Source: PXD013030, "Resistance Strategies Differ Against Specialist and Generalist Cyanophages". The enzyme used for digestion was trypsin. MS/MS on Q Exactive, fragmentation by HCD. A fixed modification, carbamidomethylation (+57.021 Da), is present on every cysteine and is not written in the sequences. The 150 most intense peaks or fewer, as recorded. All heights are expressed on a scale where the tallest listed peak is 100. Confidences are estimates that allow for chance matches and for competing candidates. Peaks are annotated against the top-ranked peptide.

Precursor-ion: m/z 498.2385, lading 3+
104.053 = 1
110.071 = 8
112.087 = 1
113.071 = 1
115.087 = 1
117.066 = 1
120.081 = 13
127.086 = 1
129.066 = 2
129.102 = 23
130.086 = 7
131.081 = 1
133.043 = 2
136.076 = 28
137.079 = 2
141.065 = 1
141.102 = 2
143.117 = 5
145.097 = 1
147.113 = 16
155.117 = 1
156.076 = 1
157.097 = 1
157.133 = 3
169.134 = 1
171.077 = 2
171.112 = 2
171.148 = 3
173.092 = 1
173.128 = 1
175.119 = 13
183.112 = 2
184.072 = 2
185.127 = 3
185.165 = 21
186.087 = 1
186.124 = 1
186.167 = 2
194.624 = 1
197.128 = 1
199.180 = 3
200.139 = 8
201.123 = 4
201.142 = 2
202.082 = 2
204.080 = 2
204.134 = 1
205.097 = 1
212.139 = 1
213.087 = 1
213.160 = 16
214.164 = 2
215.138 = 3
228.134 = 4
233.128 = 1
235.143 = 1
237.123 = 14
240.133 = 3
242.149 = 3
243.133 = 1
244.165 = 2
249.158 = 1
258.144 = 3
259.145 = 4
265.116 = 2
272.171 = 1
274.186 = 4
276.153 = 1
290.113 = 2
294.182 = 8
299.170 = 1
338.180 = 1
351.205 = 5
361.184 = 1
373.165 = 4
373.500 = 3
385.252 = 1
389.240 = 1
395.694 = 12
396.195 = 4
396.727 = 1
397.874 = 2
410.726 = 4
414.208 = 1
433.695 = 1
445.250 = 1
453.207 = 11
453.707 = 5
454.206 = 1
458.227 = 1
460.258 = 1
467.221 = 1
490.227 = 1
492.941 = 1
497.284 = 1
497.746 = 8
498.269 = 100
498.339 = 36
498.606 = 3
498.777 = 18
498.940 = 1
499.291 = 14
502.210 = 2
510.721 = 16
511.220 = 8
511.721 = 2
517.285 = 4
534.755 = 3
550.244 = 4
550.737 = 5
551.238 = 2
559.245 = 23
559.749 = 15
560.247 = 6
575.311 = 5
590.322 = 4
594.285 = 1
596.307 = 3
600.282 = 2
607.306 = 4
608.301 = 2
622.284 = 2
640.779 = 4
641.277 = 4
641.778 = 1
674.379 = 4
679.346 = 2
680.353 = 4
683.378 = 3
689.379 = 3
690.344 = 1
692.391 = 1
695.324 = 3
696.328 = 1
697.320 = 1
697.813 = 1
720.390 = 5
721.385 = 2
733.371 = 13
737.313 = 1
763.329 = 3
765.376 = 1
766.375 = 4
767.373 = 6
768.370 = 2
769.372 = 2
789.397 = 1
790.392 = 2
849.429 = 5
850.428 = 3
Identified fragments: immonium Y (136.076), y10++ (559.245), a2 (185.165), y9++ (510.721), b2 (213.160), y10++ M+1 (559.749), y1 (175.119), y7++ (395.694), y8++ (453.207), y9++ M+1 (511.220), y10++ M+2 (560.247), y10-NH3++ (550.737), y8++ M+1 (453.707), y4++ (259.145), y11++ (640.779), y10-H2O++ (550.244), y10+++ (373.165), y11++ M+1 (641.277), y7++ M+1 (396.195), y4 (517.285), y10+++ M+1 (373.500), immonium Y M+1 (137.079), y10-NH3++ M+1 (551.238), a2 M+1 (186.167), y9-NH3++ (502.210), y9++ M+2 (511.721), b2 M+1 (214.164), immonium R-NH3 (112.087), y11++ M+2 (641.778), y3++ (194.624), y12++ (697.320), y8++ M+2 (454.206)
Top candidate: VLYPN(deam)DGTDEGRR
Assignment confidence: firm
Molecular formula: C62H97N19O24
Calculated mass: 1491.6954 Da
Matched intensity: 31%
Cleavages seen: 9 of 12
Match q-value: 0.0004
Measured neutral mass: 1491.694 Da